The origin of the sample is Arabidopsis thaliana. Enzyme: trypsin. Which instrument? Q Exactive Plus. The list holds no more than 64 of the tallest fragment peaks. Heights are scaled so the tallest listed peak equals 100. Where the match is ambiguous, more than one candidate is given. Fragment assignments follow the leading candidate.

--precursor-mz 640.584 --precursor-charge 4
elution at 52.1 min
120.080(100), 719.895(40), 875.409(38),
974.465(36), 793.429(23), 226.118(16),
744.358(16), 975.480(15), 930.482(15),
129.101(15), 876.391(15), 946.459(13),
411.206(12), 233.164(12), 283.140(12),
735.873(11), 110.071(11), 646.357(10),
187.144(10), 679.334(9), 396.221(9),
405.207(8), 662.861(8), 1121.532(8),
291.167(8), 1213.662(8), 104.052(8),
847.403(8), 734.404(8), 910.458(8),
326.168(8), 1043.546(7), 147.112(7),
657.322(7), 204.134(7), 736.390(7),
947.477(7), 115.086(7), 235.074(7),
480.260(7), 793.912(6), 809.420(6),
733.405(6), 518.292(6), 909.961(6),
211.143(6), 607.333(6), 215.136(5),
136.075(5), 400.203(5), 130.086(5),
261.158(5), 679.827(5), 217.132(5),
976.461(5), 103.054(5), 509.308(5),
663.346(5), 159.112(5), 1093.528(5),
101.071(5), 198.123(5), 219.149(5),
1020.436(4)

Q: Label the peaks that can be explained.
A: 101.07 -> immonium Q, 104.05 -> immonium M, 110.07 -> immonium H, 120.08 -> immonium F, 129.10 -> y1-H2O, 130.09 -> y1-NH3, 147.11 -> y1, 187.14 -> a2, 198.12 -> internal PQ-CO, 204.13 -> y2, 215.14 -> b2, 226.12 -> internal PQ, 283.14 -> internal PQG, 291.17 -> y3, 396.22 -> internal PQGL, 405.21 -> y4, 480.26 -> y13^3, 509.31 -> internal PQGLL, 518.29 -> y5, 607.33 -> y11^2, 646.36 -> y6, 657.32 -> b6, 662.86 -> y12-NH3^2, 719.90 -> y13^2, 744.36 -> b7, 793.43 -> y7, 847.40 -> a8, 875.41 -> b8, 930.48 -> y8, 974.47 -> b9, 1043.55 -> y9, 1121.53 -> b10, 1213.66 -> y11

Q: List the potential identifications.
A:
1) TLNRGDSMVFPQGLLHFQLNSGK (prob. 99%)

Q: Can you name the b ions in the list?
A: b2, b6, b7, b8, b9 and b10.

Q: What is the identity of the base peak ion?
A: The identity of the m/z 120.080 peak is immonium F: the immonium ion of phenylalanine.

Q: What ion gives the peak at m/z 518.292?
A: Assignment for m/z 518.292: y5, i.e. the last 5 residues (LNSGK), charge 1+.